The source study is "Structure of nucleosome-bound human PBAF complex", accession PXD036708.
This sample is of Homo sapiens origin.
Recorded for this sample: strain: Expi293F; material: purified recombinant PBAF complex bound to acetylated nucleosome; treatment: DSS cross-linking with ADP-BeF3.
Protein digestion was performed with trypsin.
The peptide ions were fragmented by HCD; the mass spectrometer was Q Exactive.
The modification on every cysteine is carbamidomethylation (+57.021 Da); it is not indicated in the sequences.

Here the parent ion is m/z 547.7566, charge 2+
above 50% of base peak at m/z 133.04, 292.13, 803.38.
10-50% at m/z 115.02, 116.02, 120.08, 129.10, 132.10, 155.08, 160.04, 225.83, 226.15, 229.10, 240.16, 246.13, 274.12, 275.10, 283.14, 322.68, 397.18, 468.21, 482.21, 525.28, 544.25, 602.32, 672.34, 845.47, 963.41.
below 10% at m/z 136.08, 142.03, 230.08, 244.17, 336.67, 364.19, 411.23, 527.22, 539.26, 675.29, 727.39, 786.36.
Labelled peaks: 803.38: b(7) | 292.13: y(2) | 133.04: immonium C(cam) | 132.10: y(1) | 120.08: immonium F | 672.34: b(6) | 963.41: b(8) | 274.12: y(2)-H2O | 482.21: b(8)++ | 525.28: b(5) | 226.15: b(2) | 283.14: internal PGQ | 544.25: internal PGQNF | 155.08: internal PG | 397.18: internal PGQN | 675.29: internal PGQNFM | 336.67: b(6)++ | 786.36: b(7)-NH3 | 411.23: b(4)
Call: KPGQNFMCL (99%)
Mods: only the fixed ones; Monoisotopic mass: 1093.5049 Da; Error: -5.7 ppm; Bonds covered: 6 of 8; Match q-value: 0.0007; Precursor neutral mass: 1093.499 Da; Specificity: one end was not made by the enzyme; Order not shown by the fragments: K1-P2, G3-Q4